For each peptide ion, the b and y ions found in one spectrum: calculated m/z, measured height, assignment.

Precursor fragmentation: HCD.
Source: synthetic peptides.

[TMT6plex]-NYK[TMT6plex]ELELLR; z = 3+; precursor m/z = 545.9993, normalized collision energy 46
175.119(100) y1|497.292(73) b4^2|618.355(42) b6^2
344.213(33) b1|553.834(29) b5^2|401.287(27) y3
432.771(19) b3^2|643.414(19) y5|507.276(16) b2
288.203(10) y2|772.456(8) y6|530.330(7) y4
646.892(4) y8^2|731.440(4) b8^2|674.897(3) b7^2
565.361(2) y7^2|993.577(2) b4|1235.704(2) b6
1106.661(1) b5

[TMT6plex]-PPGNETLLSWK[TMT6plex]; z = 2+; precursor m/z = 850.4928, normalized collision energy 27
376.276(100) y1|649.387(74) y3|1373.763(54) y10
562.355(52) y2|1051.599(43) b8|762.471(32) y4
724.383(31) b5|938.514(30) b7|976.603(29) y6
1138.631(29) b9|825.430(23) b6|875.555(22) y5
327.223(20) b1|595.340(17) b4|1324.710(11) b10
1105.646(9) y7|481.297(8) b3|1276.710(7) y9

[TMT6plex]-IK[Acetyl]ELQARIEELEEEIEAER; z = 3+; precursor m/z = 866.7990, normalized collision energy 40
175.119(100) y1|642.402(48) b3|375.199(46) y3
343.254(29) b1|617.325(27) y5|755.486(27) b4
927.015(25) b13^2|513.360(22) b2|741.430(20) b10^2
991.536(17) b14^2|746.368(16) y6|862.493(16) b12^2
883.545(15) b5|875.411(14) y7|1004.453(14) y8
676.909(10) b9^2|1212.639(10) b18^2|555.845(9) b7^2
797.972(9) b11^2|1128.571(9) y18^2|321.705(8) b3^2
504.241(8) y4|954.582(8) b6|1117.537(8) y9
1246.580(8) y10|1375.622(8) y11|1488.706(7) y12
304.162(6) y2|378.247(6) b4^2|978.997(6) y16^2
442.276(5) b5^2

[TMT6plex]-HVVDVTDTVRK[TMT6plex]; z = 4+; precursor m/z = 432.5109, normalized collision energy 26
581.835(100) y8^2|367.229(51) b1|466.298(44) b2
474.787(28) y6^2|524.322(26) y7^2|631.369(25) y9^2
340.700(20) b4^2|366.750(16) y4^2|233.652(11) b2^2
283.187(9) b3^2|680.393(8) b4|424.264(6) y5^2
184.118(5) b1^2|498.272(2) b7^2|565.366(2) b3
390.234(1) b5^2|680.904(1) y10^2

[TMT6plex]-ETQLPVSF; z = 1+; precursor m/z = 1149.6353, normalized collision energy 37
588.319(100) b3|460.260(32) b2|701.403(31) b4
359.213(20) b1|798.456(6) b5|449.239(4) y4
253.118(3) y2|897.524(3) b6